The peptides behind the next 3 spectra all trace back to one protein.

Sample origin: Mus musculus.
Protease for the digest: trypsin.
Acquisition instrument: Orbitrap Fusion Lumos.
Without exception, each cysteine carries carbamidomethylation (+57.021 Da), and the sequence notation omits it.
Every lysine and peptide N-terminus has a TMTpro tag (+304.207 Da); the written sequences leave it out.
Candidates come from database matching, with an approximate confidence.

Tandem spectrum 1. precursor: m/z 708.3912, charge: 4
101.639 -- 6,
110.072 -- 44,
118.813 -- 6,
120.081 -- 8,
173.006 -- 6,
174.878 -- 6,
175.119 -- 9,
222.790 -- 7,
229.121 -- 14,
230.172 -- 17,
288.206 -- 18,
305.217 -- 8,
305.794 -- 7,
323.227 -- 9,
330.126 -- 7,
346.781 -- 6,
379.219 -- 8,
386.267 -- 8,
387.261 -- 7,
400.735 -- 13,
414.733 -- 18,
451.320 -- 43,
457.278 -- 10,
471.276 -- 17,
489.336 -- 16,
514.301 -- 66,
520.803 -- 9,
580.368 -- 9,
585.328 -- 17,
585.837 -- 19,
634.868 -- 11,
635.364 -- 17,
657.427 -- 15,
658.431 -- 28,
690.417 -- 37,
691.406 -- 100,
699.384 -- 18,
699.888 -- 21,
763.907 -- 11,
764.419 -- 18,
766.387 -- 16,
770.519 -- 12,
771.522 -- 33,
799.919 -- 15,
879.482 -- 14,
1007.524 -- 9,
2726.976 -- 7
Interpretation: HLSDAIVEVEEALIQIHDPELR (prob. 0.99)
Peak identities: 110.072 immonium H; 175.119 y1+; 288.206 y2+; 305.217 tag ion; 379.219 b4++; 414.733 b5++; 471.276 b6++; 514.301 y4+; 520.803 b7++; 585.328 b8++; 634.868 b9++; 635.364 b9++ isotope; 699.384 b10++; 699.888 b10++ isotope; 763.907 b11++; 766.387 y6+; 879.482 y7+; 1007.524 y8+

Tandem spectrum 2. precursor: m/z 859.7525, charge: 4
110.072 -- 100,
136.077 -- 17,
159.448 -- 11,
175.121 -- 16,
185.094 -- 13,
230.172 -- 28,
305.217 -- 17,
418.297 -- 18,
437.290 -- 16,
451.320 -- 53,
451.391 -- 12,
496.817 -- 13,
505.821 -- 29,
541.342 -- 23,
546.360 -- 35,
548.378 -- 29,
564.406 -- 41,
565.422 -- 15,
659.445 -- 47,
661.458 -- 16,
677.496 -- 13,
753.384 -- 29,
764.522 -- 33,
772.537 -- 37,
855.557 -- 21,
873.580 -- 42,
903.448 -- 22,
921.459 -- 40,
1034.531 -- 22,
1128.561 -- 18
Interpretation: LQLITHAYFEEKDFSQISILK (prob. 0.99)
Peak identities: 110.072 immonium H; 136.077 immonium Y; 305.217 tag ion; 418.297 b1+; 451.320 y1+; 496.817 b6-H2O++; 505.821 b6++; 541.342 b7++; 546.360 b2+; 564.406 y2+; 659.445 b3+; 677.496 y3+; 764.522 y4+; 772.537 b4+; 855.557 b5-H2O+; 873.580 b5+

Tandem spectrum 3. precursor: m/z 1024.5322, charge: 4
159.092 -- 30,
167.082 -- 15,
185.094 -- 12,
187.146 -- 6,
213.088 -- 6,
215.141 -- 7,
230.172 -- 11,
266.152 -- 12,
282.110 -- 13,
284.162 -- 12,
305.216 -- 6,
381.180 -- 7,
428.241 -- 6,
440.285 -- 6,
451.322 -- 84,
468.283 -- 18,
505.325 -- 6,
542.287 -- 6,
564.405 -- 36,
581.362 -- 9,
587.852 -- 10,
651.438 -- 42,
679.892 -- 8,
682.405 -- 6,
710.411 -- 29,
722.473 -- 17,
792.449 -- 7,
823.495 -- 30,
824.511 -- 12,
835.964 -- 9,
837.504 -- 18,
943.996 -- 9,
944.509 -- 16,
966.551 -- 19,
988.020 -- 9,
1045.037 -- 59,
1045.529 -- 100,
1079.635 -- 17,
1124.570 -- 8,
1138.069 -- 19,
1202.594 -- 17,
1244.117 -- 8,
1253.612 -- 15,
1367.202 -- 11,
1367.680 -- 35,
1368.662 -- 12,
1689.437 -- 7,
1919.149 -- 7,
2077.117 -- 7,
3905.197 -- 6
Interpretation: YLELPPRPSPESSESDWETLDPSVLEDASLK (prob. 0.99)
Peak identities: 159.092 immonium W; 167.082 internal-PS-H2O; 185.094 internal-PS; 187.146 internal-TL-CO; 213.088 internal-DP; 215.141 internal-TL; 266.152 internal-PSV-H2O; 284.162 internal-PSV; 305.216 tag ion; 440.285 a1+; 451.322 y1+; 468.283 b1+; 564.405 y2+; 581.362 b2+; 651.438 y3+; 682.405 a3+; 710.411 b3+; 722.473 y4+; 792.449 b11++; 823.495 b4+; 835.964 b12++; 837.504 y5+; 943.996 b14++; 966.551 y6+; 1045.037 b16++; 1079.635 y7+; 1138.069 b17++; 1202.594 b18++; 1244.117 b19-H2O++

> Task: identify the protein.
Late secretory pathway protein AVL9 homolog (Avl9, Q80U56).

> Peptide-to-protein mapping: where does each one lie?
LQLITHAYFEEKDFSQISILK (134-154), YLELPPRPSPESSESDWETLDPSVLEDASLK (316-346), HLSDAIVEVEEALIQIHDPELR (444-465).

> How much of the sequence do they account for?
74 of 649 residues; coverage 11%.